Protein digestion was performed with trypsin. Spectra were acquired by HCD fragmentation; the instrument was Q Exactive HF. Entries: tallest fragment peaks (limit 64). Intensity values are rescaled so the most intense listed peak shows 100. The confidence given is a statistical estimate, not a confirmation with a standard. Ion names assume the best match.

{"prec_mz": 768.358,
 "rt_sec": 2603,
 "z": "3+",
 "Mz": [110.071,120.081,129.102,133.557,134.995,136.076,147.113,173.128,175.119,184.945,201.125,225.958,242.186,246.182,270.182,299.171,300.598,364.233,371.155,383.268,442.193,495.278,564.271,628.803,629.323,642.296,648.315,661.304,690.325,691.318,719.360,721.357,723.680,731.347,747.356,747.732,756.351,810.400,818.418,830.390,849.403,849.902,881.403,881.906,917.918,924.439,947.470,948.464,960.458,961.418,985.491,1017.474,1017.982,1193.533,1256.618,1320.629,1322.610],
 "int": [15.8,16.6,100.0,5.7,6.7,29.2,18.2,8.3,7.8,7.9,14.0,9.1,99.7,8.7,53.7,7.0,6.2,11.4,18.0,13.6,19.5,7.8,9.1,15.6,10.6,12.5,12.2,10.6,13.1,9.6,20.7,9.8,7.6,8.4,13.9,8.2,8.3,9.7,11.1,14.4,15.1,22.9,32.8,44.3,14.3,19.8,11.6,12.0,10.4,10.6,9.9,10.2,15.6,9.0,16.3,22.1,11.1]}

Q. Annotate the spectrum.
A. 110.071 immonium H | 129.102 y1-H2O | 136.076 immonium Y | 147.113 y1 | 246.182 y2 | 364.233 b3 | 495.278 b4 | 648.315 y6 | 690.325 y13 2+ | 719.360 y7 | 747.356 y14 2+ | 810.400 b7 | 818.418 y8 | 924.439 b8 | 947.470 y9 | 961.418 y18-H2O 2+ | 1193.533 b11

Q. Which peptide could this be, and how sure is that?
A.
  IHIMPSMNPDGYEVATEGDVK (secure)

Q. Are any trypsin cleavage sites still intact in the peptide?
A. Missed cleavages: none.

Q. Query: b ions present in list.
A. b3, b4, b7, b8 and b11.